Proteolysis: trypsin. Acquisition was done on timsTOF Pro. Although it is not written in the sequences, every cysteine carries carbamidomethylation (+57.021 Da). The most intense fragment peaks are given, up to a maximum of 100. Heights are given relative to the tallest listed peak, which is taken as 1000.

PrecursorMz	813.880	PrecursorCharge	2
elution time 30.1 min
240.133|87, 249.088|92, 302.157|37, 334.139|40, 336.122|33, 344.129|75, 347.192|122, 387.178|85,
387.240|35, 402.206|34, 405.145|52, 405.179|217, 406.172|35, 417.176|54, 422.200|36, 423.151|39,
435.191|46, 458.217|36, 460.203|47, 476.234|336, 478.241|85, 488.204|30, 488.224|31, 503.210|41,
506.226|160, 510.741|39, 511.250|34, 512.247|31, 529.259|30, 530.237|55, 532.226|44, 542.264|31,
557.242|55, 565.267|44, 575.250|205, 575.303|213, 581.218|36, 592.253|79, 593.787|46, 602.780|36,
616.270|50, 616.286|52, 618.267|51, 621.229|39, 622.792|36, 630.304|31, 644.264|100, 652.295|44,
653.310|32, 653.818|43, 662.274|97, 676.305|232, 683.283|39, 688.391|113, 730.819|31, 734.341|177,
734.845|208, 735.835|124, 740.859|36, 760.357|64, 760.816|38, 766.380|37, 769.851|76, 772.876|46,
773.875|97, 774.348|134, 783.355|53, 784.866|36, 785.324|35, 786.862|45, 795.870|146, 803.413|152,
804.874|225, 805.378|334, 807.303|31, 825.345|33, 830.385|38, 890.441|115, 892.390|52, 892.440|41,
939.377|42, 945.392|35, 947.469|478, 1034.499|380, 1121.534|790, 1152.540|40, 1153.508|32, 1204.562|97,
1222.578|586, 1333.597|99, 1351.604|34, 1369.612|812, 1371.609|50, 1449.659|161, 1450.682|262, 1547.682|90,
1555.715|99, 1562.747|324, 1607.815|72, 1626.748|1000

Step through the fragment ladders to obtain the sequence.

The precursor, m/z 813.880 with charge state 2+, has neutral mass 1625.745 Da.

y ladder (C-terminus first), start = water + proton (19.018):
y? 347.192: +328.174 = an open gap
y? 476.234: +129.042 = E
y? 575.303: +99.069 = V
y? 688.391: +113.088 = L/I
y? 803.413: +115.022 = D
y? 890.441: +87.028 = S
y? 947.469: +57.028 = G
y? 1034.499: +87.030 = S
y? 1121.534: +87.035 = S
y? 1222.578: +101.044 = T
y? 1369.612: +147.034 = M(+15.99)
y? 1555.715: +186.103 = a gap that could be S + V
From the final y ion to the whole peptide (MH+): 71.04 = A

Starting from a proton (1.007), the b series reads from the N-terminus:
b? 405.179: +404.172 = an open gap
b? 506.226: +101.047 = T
b? 939.377: +433.151 = an open gap
b? 1351.604: +412.227 = an open gap
(MH+ - H2O) less the final b ion: 257.14 = a gap that could be E + K, or R + T

From b 1351.604, y 347.192 and the neutral mass: 71.04 = A

Result: A<186.103>M(ox)TSSGSDLVEA<257.14>, incomplete where a mass is shown. Mass does not tell L from I, so L stands for either.

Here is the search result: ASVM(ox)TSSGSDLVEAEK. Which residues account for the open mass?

The gap of 186.103 is SV, calculated 186.100.
The gap of 257.14 is EK, calculated 257.138.
Peptide mass: 1625.745 Da (calculated).

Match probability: 99%
Marked peaks: 240.133 (b3-H2O) | 249.088 (M(ox)T internal) | 336.122 (M(ox)TS internal) | 347.192 (y3) | 405.179 (b4) | 423.151 (M(ox)TSS internal) | 435.191 (SVM(ox)T internal) | 476.234 (y4) | 506.226 (b5) | 529.259 (b6-CH4SO) | 575.250 (b6-H2O) | 575.303 (y5) | 662.274 (b7-H2O) | 676.305 (y13-H2O++) | 688.391 (y6) | 734.845 (y14++) | 769.851 (y15-NH3++) | 803.413 (y7) | 804.874 (parent-H2O++) | 805.378 (parent-H2O++ 13C) | 890.441 (y8) | 939.377 (b10) | 947.469 (y9) | 1034.499 (y10) | 1121.534 (y11) | 1204.562 (y12-H2O) | 1222.578 (y12) | 1333.597 (b14-H2O) | 1351.604 (b14) | 1369.612 (y13) | 1450.682 (y14-H2O) | 1555.715 (y15) | 1626.748 (parent)